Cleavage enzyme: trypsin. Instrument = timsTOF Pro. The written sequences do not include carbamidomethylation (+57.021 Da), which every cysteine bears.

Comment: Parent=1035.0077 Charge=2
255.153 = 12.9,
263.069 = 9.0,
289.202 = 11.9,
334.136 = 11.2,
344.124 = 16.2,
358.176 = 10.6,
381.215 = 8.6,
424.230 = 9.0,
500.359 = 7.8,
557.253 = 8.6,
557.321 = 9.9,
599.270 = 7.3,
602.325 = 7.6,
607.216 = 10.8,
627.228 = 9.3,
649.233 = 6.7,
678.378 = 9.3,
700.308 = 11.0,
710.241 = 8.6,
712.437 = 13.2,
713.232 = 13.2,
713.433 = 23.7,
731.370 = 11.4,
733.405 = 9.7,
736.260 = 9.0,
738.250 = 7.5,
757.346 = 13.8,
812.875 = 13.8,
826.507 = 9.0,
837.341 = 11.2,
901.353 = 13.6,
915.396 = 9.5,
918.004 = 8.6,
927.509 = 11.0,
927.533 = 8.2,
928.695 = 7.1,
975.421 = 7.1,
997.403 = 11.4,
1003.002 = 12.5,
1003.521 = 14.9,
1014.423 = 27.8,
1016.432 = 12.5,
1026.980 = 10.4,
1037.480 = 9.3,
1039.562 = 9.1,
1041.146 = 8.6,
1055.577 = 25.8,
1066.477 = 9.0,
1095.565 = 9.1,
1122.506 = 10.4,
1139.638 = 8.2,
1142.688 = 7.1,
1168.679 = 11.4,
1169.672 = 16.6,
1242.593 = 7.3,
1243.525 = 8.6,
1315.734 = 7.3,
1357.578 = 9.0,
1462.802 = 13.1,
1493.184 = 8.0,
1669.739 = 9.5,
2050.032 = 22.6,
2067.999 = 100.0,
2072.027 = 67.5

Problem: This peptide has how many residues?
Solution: The peptide is 17 residues long.

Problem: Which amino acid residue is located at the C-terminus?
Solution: Arginine (R).

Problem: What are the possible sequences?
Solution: DM(+15.99)QDTFFIQTNPDVLLR
Est. probability: 99%
Close rivals: none close

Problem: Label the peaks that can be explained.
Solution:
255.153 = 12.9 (?),
263.069 = 9.0 (b2),
289.202 = 11.9 (?),
334.136 = 11.2 (?),
344.124 = 16.2 (?),
358.176 = 10.6 (?),
381.215 = 8.6 (?),
424.230 = 9.0 (?),
500.359 = 7.8 (y4),
557.253 = 8.6 (?),
557.321 = 9.9 (?),
599.270 = 7.3 (?),
602.325 = 7.6 (?),
607.216 = 10.8 (?),
627.228 = 9.3 (?),
649.233 = 6.7 (?),
678.378 = 9.3 (?),
700.308 = 11.0 (?),
710.241 = 8.6 (?),
712.437 = 13.2 (y6),
713.232 = 13.2 (?),
713.433 = 23.7 (?),
731.370 = 11.4 (?),
733.405 = 9.7 (?),
736.260 = 9.0 (b6-H2O),
738.250 = 7.5 (?),
757.346 = 13.8 (?),
812.875 = 13.8 (?),
826.507 = 9.0 (?),
837.341 = 11.2 (b7-CH4SO),
901.353 = 13.6 (b7),
915.396 = 9.5 (?),
918.004 = 8.6 (?),
927.509 = 11.0 (?),
927.533 = 8.2 (y8),
928.695 = 7.1 (?),
975.421 = 7.1 (?),
997.403 = 11.4 (b8-NH3),
1003.002 = 12.5 (parent-CH4SO 2+),
1003.521 = 14.9 (?),
1014.423 = 27.8 (b8),
1016.432 = 12.5 (?),
1026.980 = 10.4 (?),
1037.480 = 9.3 (?),
1039.562 = 9.1 (?),
1041.146 = 8.6 (?),
1055.577 = 25.8 (y9),
1066.477 = 9.0 (?),
1095.565 = 9.1 (?),
1122.506 = 10.4 (?),
1139.638 = 8.2 (?),
1142.688 = 7.1 (?),
1168.679 = 11.4 (y10),
1169.672 = 16.6 (?),
1242.593 = 7.3 (?),
1243.525 = 8.6 (b10),
1315.734 = 7.3 (y11),
1357.578 = 9.0 (b11),
1462.802 = 13.1 (y12),
1493.184 = 8.0 (?),
1669.739 = 9.5 (?),
2050.032 = 22.6 (?),
2067.999 = 100.0 (?),
2072.027 = 67.5 (?)

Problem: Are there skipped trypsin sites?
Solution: Zero.